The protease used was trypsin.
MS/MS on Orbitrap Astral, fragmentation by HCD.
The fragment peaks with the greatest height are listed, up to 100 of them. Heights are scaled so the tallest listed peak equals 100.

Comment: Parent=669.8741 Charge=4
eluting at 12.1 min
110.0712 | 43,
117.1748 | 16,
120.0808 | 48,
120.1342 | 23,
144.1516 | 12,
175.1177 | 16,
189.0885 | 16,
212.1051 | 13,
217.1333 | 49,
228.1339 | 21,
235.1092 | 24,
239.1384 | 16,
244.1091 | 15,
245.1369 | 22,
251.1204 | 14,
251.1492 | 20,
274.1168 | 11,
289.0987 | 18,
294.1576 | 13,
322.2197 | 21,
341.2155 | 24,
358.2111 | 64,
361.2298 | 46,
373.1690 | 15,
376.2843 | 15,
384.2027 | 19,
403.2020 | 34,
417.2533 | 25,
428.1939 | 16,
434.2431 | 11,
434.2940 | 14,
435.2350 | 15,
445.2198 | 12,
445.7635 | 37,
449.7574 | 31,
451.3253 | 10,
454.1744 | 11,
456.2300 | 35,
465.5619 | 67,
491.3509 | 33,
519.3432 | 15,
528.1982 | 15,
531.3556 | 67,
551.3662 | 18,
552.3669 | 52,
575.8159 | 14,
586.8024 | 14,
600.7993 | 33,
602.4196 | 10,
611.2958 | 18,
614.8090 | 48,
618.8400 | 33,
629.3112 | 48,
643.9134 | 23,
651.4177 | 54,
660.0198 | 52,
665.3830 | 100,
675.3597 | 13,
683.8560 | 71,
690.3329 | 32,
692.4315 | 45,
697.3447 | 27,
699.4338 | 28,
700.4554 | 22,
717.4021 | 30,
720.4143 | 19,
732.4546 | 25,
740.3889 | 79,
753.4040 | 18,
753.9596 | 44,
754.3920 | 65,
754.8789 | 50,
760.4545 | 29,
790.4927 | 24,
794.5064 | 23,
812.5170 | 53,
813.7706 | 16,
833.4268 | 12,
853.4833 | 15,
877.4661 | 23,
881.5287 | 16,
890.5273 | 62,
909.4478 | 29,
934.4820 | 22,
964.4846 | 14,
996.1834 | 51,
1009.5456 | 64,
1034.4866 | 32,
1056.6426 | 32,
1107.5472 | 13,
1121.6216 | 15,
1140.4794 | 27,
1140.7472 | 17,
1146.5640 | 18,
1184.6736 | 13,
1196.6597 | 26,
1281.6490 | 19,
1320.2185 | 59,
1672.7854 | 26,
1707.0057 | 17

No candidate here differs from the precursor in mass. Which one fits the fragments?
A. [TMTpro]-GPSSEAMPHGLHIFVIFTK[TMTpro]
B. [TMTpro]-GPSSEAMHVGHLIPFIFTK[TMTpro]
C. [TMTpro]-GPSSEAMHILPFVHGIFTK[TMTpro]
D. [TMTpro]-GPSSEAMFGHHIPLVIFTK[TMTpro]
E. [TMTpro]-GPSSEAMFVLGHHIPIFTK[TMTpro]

B. Matched fragment ions of the b and y series: 7 for A, 12 for B, 7 for C, 7 for D and 7 for E.

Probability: 99%
Ions assigned:
m/z 665.3830: prec-H2O^4
m/z 465.5619: b11^3
m/z 754.3920: b12^2
m/z 358.2111: int IPF
m/z 812.5170: y4
m/z 660.0198: b16^3
m/z 552.3669: y2
m/z 629.3112: b10^2
m/z 120.0808: imm(F)
m/z 110.0712: imm(H)
m/z 600.7993: b9^2
m/z 1056.6426: y6
m/z 699.4338: y3
m/z 341.2155: y3-H2O^2
m/z 794.5064: y4-H2O
m/z 434.2940: y1-NH3
m/z 964.4846: b7
m/z 294.1576: int HVG
m/z 833.4268: b6
m/z 451.3253: y1